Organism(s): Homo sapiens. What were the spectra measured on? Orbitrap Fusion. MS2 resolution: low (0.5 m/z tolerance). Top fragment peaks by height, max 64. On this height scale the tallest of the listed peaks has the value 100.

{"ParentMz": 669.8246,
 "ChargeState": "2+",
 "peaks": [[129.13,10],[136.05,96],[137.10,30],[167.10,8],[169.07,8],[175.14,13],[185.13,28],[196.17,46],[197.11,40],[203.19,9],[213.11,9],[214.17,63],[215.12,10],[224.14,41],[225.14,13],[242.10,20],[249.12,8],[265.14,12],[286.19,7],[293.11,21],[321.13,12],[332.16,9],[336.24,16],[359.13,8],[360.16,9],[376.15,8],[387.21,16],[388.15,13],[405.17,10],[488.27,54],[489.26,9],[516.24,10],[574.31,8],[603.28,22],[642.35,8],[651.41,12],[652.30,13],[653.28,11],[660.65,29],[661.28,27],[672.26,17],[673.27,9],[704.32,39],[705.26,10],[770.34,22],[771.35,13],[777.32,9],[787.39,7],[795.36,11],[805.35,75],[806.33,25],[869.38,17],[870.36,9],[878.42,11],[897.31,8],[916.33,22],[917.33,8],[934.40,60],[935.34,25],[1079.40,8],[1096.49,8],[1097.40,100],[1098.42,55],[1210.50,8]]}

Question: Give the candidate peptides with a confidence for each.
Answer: QLYETTDTTTR(+10)
Estimated probability: 99%

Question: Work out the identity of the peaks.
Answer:
| m/z | ion |
|---|---|
| 185.13 | y_1 |
| 286.19 | y_2 |
| 488.27 | y_4 |
| 603.28 | y_5 |
| 704.32 | y_6 |
| 805.35 | y_7 |
| 934.40 | y_8 |
| 1097.40 | y_9 |
| 1210.50 | y_10 |
| 242.10 | b_2 |
| 405.17 | b_3 |
| 167.10 | y_1-H2O |
| 787.39 | y_7-H2O |
| 1079.40 | y_9-H2O |
| 224.14 | b_2-H2O |
| 516.24 | b_4-H2O |
| 214.17 | a_2 |
| 387.21 | y_3 or b_3-H2O |
| 660.65 | p-H2O²⁺ |
| 136.05 | imm Y |
| 489.26 | y_4 M+1 |
| 705.26 | y_6 M+1 |
| 806.33 | y_7 M+1 |
| 1098.42 | y_9 M+1 |

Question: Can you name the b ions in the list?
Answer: b2 and b3.

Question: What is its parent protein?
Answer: Exportin-7 (XPO7, Q9UIA9), residues 17 to 27.